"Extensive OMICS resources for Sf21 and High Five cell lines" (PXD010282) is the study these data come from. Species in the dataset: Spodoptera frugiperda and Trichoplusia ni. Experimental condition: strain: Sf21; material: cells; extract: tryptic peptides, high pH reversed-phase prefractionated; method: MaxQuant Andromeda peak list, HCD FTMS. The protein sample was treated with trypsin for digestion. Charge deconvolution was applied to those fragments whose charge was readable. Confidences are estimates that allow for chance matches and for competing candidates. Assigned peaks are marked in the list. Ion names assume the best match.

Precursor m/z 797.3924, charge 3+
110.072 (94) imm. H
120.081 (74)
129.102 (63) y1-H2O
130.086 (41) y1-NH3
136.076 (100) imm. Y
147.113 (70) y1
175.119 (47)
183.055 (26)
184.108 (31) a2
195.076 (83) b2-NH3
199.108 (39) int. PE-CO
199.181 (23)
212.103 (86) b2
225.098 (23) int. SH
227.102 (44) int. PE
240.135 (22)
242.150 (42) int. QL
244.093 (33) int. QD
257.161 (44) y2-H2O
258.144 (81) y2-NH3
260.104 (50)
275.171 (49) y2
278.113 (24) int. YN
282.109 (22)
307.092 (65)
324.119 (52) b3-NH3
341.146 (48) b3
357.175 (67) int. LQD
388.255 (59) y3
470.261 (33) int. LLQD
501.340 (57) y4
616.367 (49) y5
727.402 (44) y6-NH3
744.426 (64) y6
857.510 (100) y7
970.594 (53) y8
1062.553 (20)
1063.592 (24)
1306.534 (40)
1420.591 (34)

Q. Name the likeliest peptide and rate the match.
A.
- NPEYNYSHSEAQLLQDLLQK (0.99)

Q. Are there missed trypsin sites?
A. No, none.

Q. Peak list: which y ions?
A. y1, y2, y3, y4, y5, y6, y7 and y8.

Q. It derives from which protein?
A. BEN domain-containing protein (LOC118277801, A0A9R0DH51, Spodoptera frugiperda), residues 641 to 660; it is shared, with other genes numbering 1.

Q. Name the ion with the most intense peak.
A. m/z 857.510 is due to y7, that is, the last 7 residues (LQDLLQK), charge 1+.